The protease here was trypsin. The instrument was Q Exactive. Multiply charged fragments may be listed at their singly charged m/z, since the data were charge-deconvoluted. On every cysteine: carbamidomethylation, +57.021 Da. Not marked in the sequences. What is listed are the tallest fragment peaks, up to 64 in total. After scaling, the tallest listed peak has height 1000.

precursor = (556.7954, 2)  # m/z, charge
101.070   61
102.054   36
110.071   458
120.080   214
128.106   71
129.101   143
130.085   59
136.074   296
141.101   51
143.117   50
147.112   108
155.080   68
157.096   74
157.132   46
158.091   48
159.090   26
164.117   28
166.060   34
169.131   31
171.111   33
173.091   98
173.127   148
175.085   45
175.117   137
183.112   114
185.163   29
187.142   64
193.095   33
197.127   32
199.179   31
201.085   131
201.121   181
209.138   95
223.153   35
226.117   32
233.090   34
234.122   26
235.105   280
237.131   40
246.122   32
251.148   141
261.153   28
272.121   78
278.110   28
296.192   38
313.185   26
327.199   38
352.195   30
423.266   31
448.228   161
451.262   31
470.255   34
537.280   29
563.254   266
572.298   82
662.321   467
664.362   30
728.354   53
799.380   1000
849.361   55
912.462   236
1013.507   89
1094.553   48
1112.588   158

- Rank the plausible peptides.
  - VTLHVDCLR (99%)

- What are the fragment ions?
  799.380 = y6; 662.321 = y5; 110.071 = immonium H; 563.254 = y4; 912.462 = y7; 201.121 = b2; 448.228 = y3; 173.127 = a2; 251.148 = int. LH; 175.117 = y1; 183.112 = b2-H2O; 209.138 = int. HV-CO; 1013.507 = y8; 158.091 = y1-NH3; 237.131 = int. HV; 296.192 = b3-H2O; 223.153 = int. LH-CO; 451.262 = b4; 423.266 = a4; 352.195 = int. TLH

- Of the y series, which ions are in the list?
  y1, y3, y4, y5, y6, y7 and y8.

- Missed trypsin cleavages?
  None present.

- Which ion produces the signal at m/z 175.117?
  The ion y1 accounts for m/z 175.117: the last residue (R), charge 1+.